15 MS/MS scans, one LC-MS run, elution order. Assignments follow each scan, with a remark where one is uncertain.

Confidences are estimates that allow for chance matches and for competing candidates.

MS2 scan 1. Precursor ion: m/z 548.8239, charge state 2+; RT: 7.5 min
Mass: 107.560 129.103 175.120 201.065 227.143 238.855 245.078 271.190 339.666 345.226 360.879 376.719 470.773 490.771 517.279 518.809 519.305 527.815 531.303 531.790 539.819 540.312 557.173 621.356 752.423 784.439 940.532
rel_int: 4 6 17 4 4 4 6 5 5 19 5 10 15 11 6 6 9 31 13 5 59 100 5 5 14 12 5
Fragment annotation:
175.120	y(1)+ +R
345.226	y(3)+ +AV
517.279	y(5)+ +GD
784.439	y(8)+ +PGL
940.532	y(9)+ +R
470.773	y(9)++
752.423	b(7)+
376.719	b(7)++
539.819	parent-H2O++
540.312	parent-NH3++
Putative peptide: RRPGLGDAVR 85%
PTMs: none | Elemental formula: C45H81N19O13 | Calculated mass: 1095.6261 Da | From protein: Uncharacterized protein (C3Y92_16745, A0A4P6HNH6) | Residues whose order the peaks leave open: P3-L5, G6-D7, A8-V9

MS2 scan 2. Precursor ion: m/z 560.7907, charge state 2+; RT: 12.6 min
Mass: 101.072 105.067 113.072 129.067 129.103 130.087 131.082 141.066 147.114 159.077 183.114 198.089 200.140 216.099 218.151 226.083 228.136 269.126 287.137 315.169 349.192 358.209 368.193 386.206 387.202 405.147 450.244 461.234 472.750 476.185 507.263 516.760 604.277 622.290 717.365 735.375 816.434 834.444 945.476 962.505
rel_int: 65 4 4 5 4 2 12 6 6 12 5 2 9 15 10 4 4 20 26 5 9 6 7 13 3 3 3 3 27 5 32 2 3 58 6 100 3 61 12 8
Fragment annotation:
147.114	y(1)+ +K
218.151	y(2)+ +A
349.192	y(3)+ +M
450.244	y(4)+ +T
507.263	y(5)+ +G
622.290	y(6)+ +D
735.375	y(7)+ +I
368.193	y(7)++
834.444	y(8)+ +V
962.505	y(9)+ +Q
159.077	b(2)+ +AS
287.137	b(3)+ +Q
386.206	b(4)+ +V
129.103	y(1)-H2O+
130.087	y(1)-NH3+
200.140	y(2)-H2O+
604.277	y(6)-H2O+
717.365	y(7)-H2O+
816.434	y(8)-H2O+
945.476	y(9)-NH3+
472.750	y(9)-H2O++
516.760	y(10)-NH3++
141.066	b(2)-H2O+
269.126	b(3)-H2O+
131.082	a(2)+
358.209	a(4)+
198.089	int SQ-H2O
216.099	int SQ
228.136	int QV
315.169	int SQV
405.147	int DGTM
101.072	Imm-Q
Putative peptide: ASQVIDGTMAK 99%
PTMs: none | Elemental formula: C46H81N13O17S | Calculated mass: 1119.5594 Da | From protein: Glyceraldehyde-3-phosphate dehydrogenase (gap, A0A4P6HKA0) | Residues whose order the peaks leave open: A1-S2

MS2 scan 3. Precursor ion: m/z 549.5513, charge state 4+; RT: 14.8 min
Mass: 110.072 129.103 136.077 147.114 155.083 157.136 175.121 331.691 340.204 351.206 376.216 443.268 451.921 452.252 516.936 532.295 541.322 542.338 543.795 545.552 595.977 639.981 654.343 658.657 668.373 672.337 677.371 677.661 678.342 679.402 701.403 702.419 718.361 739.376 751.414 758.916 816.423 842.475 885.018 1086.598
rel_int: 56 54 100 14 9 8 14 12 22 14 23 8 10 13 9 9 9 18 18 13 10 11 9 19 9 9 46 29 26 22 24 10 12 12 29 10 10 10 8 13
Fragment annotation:
147.114	y(1)+ +K
751.414	y(7)+
376.216	y(7)++
1086.598	y(10)+ +PTH
543.795	y(10)++
677.371	y(13)++ +PGL
451.921	y(13)+++
758.916	y(14)++ +Y
443.268	b(5)+
542.338	b(6)+ +V
679.402	b(7)+ +H
340.204	b(7)++
842.475	b(8)+ +Y
129.103	y(1)-H2O+
668.373	y(13)-H2O++
331.691	b(7)-NH3++
155.083	int PG
110.072	Imm-H
136.077	Imm-Y
452.252	y(13)+++ isotope
Putative peptide: KGVSAVHYPGLPTHPGHELAK 90%
PTMs: none | Elemental formula: C100H155N29O27 | Calculated mass: 2194.1647 Da | From protein: Cystathionine beta-lyase (C3Y92_16230, A0A4P6HPS0) | Residues whose order the peaks leave open: K1-A5, P9-L11, P12-H14, P15-A20

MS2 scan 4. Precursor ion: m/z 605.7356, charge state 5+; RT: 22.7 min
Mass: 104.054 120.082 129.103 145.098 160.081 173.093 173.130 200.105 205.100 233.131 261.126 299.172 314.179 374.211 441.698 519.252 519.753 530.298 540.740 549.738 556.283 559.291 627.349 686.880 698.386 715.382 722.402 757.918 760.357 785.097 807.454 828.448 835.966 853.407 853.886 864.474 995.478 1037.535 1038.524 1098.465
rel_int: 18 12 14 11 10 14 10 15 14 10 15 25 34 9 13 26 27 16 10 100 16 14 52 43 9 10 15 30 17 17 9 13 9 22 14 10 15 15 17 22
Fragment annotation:
530.298	y(6)+
627.349	y(7)+ +P
314.179	y(7)++
698.386	y(8)+ +A
785.097	y(24)+++
200.105	b(2)+ +QA
299.172	b(3)+ +V
559.291	b(5)+ +PY
129.103	y(1)-H2O+
374.211	int PYL
Putative peptide: QAVPYLPLEAVRPGHKAPETTAAPSAGPAK 60%

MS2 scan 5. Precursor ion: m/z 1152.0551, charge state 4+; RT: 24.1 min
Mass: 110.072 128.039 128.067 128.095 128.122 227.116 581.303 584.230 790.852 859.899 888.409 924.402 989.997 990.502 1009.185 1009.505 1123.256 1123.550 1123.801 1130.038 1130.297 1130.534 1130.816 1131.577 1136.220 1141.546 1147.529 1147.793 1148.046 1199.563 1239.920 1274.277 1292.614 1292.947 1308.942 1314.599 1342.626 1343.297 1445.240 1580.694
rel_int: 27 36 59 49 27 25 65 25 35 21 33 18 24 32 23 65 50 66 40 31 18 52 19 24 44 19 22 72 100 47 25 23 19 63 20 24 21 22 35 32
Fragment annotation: no assignments
Putative peptide: none found

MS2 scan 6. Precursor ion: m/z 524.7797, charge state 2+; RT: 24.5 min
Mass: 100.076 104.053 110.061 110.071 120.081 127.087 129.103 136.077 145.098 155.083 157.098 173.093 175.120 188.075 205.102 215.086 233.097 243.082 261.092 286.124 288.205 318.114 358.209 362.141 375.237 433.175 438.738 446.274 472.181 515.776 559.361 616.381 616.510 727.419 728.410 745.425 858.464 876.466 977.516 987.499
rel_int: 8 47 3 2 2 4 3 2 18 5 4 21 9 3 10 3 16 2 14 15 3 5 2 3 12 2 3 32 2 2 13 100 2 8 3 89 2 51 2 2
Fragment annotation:
175.120	y(1)+ +R
288.205	y(2)+ +L
375.237	y(3)+ +S
446.274	y(4)+ +A
559.361	y(5)+ +L
616.381	y(6)+ +G
745.425	y(7)+ +E
876.466	y(8)+ +M
438.738	y(8)++
977.516	y(9)+ +T
173.093	b(2)+ +AT
433.175	b(4)+ +ME
358.209	y(3)-NH3+
727.419	y(7)-H2O+
858.464	y(8)-H2O+
155.083	b(2)-H2O+
286.124	b(3)-H2O+
145.098	a(2)+
515.776	parent-H2O++
205.102	int TM-CO
215.086	int TM-H2O
233.097	int TM
243.082	int ME-H2O
261.092	int ME
318.114	int MEG
362.141	int TME
104.053	Imm-M
Putative peptide: ATMEGLASLR 99%
PTMs: none | Elemental formula: C43H77N13O15S | Calculated mass: 1047.5383 Da | From protein: Small ribosomal subunit protein uS5 (rpsE, A0A4P6HNS7) | Residues whose order the peaks leave open: none

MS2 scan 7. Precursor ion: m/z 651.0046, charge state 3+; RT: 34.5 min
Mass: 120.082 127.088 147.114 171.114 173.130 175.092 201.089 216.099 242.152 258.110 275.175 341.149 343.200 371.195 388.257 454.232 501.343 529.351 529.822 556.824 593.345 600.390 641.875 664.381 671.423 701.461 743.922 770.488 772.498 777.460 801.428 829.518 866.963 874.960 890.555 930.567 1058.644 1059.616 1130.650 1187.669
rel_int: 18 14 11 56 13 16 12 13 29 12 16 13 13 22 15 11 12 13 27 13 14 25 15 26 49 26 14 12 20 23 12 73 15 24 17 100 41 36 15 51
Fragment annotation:
529.351	y(4)+
600.390	y(5)+ +A
671.423	y(6)+ +A
770.488	y(7)+ +V
743.922	y(13)++
801.428	y(14)++ +D
874.960	y(15)++ +F
175.092	a(2)+
120.082	Imm-F
Putative peptide: AMFDERGW[Oxidation]ATVAALQLR 55% / AM[Oxidation]FDERGWATVAALQLR 35%
From protein: sulfate adenylyltransferase (sat, A0A4P6HMC6)
Further peaks fit a co-eluting peptide: IGAETGASILLGAK/2 at m/z 650.88, with y(1)+ 147.114, b(2)+ 171.114, b(3)+ 242.152, y(3)+ 275.175, b(4)+ 371.195, y(4)+ 388.257, y(5)+ 501.343, y(7)+ 701.461, y(8)+ 772.498, y(9)+ 829.518, y(10)+ 930.567, y(11)+ 1059.616, y(12)+ 1130.650, y(13)+ 1187.669

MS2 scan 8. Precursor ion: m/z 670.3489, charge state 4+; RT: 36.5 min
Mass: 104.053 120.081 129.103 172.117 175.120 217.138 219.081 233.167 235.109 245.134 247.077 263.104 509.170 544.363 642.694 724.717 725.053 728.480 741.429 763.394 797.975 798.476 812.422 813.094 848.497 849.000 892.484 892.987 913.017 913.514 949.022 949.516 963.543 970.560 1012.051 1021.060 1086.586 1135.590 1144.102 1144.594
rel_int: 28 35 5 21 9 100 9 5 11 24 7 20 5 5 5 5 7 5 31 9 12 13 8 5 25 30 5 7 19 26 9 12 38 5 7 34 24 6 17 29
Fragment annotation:
175.120	y(1)+ +R
544.363	y(4)+ +QLK
728.480	y(6)+ +AL
741.429	y(12)++
797.975	y(13)++ +L
848.497	y(14)++ +T
913.017	y(15)++ +E
963.543	y(16)++ +T
642.694	y(16)+++
1021.060	y(17)++ +D
1086.586	y(18)++ +M
724.717	y(18)+++
1144.102	y(19)++ +D
245.134	b(2)+ +MI
1012.051	y(17)-H2O++
1135.590	y(19)-NH3++
217.138	a(2)+
219.081	int DM-CO
235.109	int FD-CO
247.077	int DM
263.104	int FD
509.170	int FDMD
104.053	Imm-M
120.081	Imm-F
725.053	y(18)+++ isotope
798.476	y(13)++ isotope
849.000	y(14)++ isotope
913.514	y(15)++ isotope
1144.594	y(19)++ isotope
Putative peptide: MIFDMDTETLPREELEALQLKR 99%
PTMs: none | Elemental formula: C116H192N30O38S2 | Calculated mass: 2677.3455 Da | From protein: Phenylacetate-coenzyme A ligase (C3Y92_11740, A0A4P6HLJ0) | Residues whose order the peaks leave open: M1-I2, P11-E16, A17-L18, Q19-K21

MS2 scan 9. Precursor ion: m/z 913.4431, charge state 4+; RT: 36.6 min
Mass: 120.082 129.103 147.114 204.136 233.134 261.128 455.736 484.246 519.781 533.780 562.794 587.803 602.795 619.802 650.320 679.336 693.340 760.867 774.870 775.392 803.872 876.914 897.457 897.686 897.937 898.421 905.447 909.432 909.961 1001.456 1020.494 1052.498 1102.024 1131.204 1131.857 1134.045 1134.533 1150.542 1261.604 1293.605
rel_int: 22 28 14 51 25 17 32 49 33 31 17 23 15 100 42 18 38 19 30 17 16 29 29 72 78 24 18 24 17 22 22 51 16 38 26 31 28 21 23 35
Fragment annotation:
147.114	y(1)+ +K
204.136	y(2)+ +G
650.320	y(6)+
261.128	b(2)+ +M[Oxidation]I
455.736	b(8)++
484.246	b(9)++ +G
533.780	b(10)++ +V
619.802	b(12)++ +GD
693.340	b(13)++ +F
774.870	b(14)++ +Y
129.103	y(1)-H2O+
233.134	a(2)+
120.082	Imm-F
Putative peptide: M[Oxidation]IIGRDHAGVGDFYGM[Oxidation]FEAQEIFDRIPYADGK 90%
PTMs: oxidation on M1 and oxidation on M16 | Elemental formula: C163H240N42O50S2 | Calculated mass: 3649.6970 Da | From protein: sulfate adenylyltransferase (sat, A0A4P6HMC6) | Residues whose order the peaks leave open: M1-I2, I3-A8, G11-D12, G15-I26, P27-D30

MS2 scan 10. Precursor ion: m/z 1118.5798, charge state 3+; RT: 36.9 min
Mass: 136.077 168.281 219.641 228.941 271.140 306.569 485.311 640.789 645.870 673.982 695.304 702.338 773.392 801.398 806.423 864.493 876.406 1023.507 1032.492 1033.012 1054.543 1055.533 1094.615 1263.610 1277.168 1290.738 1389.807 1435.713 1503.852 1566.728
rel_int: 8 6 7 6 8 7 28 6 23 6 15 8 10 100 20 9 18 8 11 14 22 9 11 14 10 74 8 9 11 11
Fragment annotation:
485.311	y(4)+
864.493	y(7)+ +EHL
1094.615	y(9)+ +MV
1290.738	y(11)+ +PV
645.870	y(11)++
1389.807	y(12)+ +V
1503.852	y(13)+ +N
1277.168	y(23)++
702.338	b(6)+
801.398	b(7)+ +V
1054.543	b(10)+ +PGV
1566.728	b(14)+
876.406	b(16)++ +QG
1032.492	b(19)++ +VNV
1023.507	b(19)-H2O++
271.140	int GVN
695.304	int PGVYYD
136.077	Imm-Y
Putative peptide: LRADDMVPGVYYDAQGVNVPVMVEHLPLQK 90%
PTMs: none | Elemental formula: C150H237N39O44S2 | Calculated mass: 3352.6948 Da | From protein: Large ribosomal subunit protein bL25 (rplY, A0A4P6HIM1) | Residues whose order the peaks leave open: L1-M6, P8-V10, Y11-A14, Q15-G16, P20-V21, M22-V23, E24-L26, P27-K30

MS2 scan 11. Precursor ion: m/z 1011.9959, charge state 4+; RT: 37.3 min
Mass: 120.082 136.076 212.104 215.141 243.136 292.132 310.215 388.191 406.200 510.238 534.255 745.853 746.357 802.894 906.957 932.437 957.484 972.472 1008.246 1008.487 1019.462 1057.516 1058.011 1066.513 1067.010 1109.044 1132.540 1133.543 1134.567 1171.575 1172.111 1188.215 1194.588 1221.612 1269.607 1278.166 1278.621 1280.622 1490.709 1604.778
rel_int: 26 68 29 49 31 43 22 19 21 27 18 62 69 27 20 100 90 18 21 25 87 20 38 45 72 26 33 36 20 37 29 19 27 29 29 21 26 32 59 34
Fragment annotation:
932.437	y(7)+
1019.462	y(8)+ +S
510.238	y(8)++
1132.540	y(9)+ +I
1490.709	y(12)+ +PNF
745.853	y(12)++
1604.778	y(13)+ +N
802.894	y(13)++
957.484	y(16)++ +PIV
1109.044	y(19)++ +STD
243.136	b(2)+ +EI
406.200	b(3)+ +Y
534.255	b(4)+ +Q
1066.513	b(18)++
1171.575	b(20)++ +PI
388.191	b(3)-H2O+
1057.516	b(18)-H2O++
1058.011	b(18)-NH3++
1269.607	b(22)-NH3++
215.141	a(2)+
212.104	int NP
292.132	int YQ
310.215	int PIV
120.082	Imm-F
136.076	Imm-Y
746.357	y(12)++ isotope
1067.010	b(18)++ isotope
1133.543	y(9)+ isotope
Putative peptide: EIYQPWHTFKDNVGISTDPIVNPNFISPHNFMMR 90%
PTMs: none | Elemental formula: C185H270N48O51S2 | Calculated mass: 4043.9451 Da | From protein: Adenylyl-sulfate reductase subunit alpha (aprA, A0A4P6HRV0) | Residues whose order the peaks leave open: E1-I2, P5-I15, S16-D18, P19-I20, P23-F25, P28-R34

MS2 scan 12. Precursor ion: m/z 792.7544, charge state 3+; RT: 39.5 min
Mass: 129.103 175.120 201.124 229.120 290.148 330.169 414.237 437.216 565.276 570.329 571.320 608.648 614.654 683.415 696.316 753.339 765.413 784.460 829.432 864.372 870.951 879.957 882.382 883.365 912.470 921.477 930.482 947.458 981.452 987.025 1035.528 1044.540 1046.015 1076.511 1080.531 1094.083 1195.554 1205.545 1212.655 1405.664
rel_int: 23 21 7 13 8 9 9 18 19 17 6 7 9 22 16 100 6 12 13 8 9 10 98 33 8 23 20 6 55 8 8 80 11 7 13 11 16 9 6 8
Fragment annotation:
175.120	y(1)+ +R
987.025	y(17)++
930.482	b(8)-NH3+
Putative peptide: FKQFEAPVLDKLLEDMPEAR 60%
Further peaks fit a co-eluting peptide: VGKEGVITVEEAKGMETTLDVVEGMQFDR/4 at m/z 792.65, with y(2)+ 290.148, b(4)+ 414.237, y(3)+ 437.216, y(4)+ 565.276, y(5)+ 696.316, y(6)+ 753.339, b(8)+ 784.460, y(7)+ 882.382, y(8)+ 981.452

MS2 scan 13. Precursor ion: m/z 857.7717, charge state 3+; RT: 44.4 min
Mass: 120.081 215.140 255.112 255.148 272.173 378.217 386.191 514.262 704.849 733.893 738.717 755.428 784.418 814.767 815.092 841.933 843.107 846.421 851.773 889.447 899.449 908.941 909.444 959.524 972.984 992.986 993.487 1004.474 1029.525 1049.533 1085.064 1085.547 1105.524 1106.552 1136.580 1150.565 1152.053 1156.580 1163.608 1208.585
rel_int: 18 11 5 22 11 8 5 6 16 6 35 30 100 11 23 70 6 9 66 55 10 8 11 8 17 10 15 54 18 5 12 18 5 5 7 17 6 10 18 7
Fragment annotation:
272.173	y(2)+ +PR
755.428	y(7)+
378.217	y(7)++
959.524	y(9)+ +GF
1163.608	y(11)+ +GF
733.893	y(13)++ +FR
784.418	y(14)++ +T
841.933	y(15)++ +D
899.449	y(16)++ +D
972.984	y(17)++ +F
1029.525	y(18)++ +L
738.717	y(19)+++ +R
514.262	b(4)+
889.447	b(7)+ +LFD
1004.474	b(8)+ +D
1105.524	b(9)+ +T
704.849	b(11)++ +FR
908.941	b(15)++
992.986	b(17)++ +PA
1049.533	b(18)++ +L
1150.565	b(20)++ +AM
255.148	y(2)-NH3+
386.191	y(3)-NH3+
1156.580	y(20)-NH3++
215.140	a(2)+
851.773	parent-H2O+++
120.081	Imm-F
909.444	b(15)++ isotope
993.487	b(17)++ isotope
Putative peptide: EIDRLFDDTFRGFGFPALAMPR 99%
PTMs: none | Elemental formula: C118H175N31O32S | Calculated mass: 2570.2740 Da | From protein: Hsp20/alpha crystallin family protein (C3Y92_06030, A0A4V0YQM5) | Residues whose order the peaks leave open: E1-D3, F10-R11, G12-F13, G14-F15, P16-A17, A19-M20, P21-R22

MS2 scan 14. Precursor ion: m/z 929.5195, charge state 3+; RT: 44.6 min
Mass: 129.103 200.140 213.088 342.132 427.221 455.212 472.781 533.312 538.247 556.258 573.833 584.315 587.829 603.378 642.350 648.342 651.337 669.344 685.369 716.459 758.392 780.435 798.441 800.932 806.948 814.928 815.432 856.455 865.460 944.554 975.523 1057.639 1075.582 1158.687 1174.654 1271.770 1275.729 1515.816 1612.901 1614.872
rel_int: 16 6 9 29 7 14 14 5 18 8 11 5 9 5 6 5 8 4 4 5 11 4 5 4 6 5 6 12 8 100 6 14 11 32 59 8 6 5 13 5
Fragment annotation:
603.378	y(5)+
716.459	y(6)+ +I
944.554	y(8)+ +PM
472.781	y(8)++
1057.639	y(9)+ +I
1158.687	y(10)+ +T
1271.770	y(11)+ +I
1612.901	y(14)+ +PDE
806.948	y(14)++
200.140	b(2)+ +AK
533.312	b(5)+ +GYI
648.342	b(6)+ +D
1075.582	b(10)+
1174.654	b(11)+ +V
587.829	b(11)++
758.392	b(14)++ +PDE
814.928	b(15)++ +I
865.460	b(16)++ +T
129.103	y(1)-H2O+
798.441	y(14)-NH3++
856.455	b(16)-H2O++
213.088	int PD
342.132	int PDE
584.315	int PMILE
815.432	b(15)++ isotope
Putative peptide: AKGYIDKGELVPDEITIPMILETLK 99%
PTMs: none | Elemental formula: C127H212N28O39S | Calculated mass: 2785.5187 Da | From protein: Adenylate kinase (adk, A0A4P6I2T3) | Residues whose order the peaks leave open: A1-K2, G3-I5, K7-L10, P12-E14, P18-M19, L21-K25

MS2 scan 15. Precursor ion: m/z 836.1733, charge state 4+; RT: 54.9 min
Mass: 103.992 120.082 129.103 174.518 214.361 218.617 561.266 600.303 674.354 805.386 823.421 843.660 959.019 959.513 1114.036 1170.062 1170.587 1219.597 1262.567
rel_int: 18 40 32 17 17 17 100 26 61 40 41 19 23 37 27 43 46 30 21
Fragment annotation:
561.266	y(6)+
805.386	y(8)+ +ML
1170.062	b(20)++
1219.597	b(21)++ +V
129.103	y(1)-H2O+
120.082	Imm-F
Putative peptide: FYDWEKALGEFLDAEKPDALVVMLGGNDAK 60%

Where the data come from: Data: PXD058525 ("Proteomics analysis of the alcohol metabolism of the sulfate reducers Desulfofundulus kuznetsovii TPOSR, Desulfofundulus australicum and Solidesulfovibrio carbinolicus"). Experimental condition: material: cells; genotype: wild type; treatment: electron donor: ethanol; dose: 20 mM; medium: sulfate basal medium with cobalt and vitamin B12; time: mid-exponential phase. Digested with trypsin. The measurements used Orbitrap Exploris 480 as the mass spectrometer and HCD for fragmentation.